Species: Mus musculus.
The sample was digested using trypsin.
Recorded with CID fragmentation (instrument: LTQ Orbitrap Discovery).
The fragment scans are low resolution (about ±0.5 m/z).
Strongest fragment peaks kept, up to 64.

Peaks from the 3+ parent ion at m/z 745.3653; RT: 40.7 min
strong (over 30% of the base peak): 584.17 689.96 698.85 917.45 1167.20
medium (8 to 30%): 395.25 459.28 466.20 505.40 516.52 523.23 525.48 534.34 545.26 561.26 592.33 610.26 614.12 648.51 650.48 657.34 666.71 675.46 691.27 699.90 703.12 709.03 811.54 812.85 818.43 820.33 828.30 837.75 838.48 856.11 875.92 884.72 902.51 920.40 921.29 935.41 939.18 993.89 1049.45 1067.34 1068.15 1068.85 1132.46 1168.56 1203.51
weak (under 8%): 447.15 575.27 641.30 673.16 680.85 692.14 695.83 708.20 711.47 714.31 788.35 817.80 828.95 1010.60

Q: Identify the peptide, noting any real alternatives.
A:
1. FAQTLEKVC(triox)VQTVESGAM(ox)TK - 0.85

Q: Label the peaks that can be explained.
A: 395.25 y3, 459.28 b8^2, 466.20 y4, 523.23 y5, 534.34 y10^2, 561.26 b5, 584.17 b10^2 or y11^2, 610.26 y6, 648.51 b11^2, 689.96 b12-18^2, 698.85 b12^2, 709.03 y13^2, 812.85 b14^2, 818.43 b7, 820.33 y8-18, 837.75 y15^2, 838.48 y8, 917.45 b8, 920.40 b17^2, 993.89 b18^2, 1067.34 y10

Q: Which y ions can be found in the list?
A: y3, y4, y5, y6, y8, y10, y13 and y15.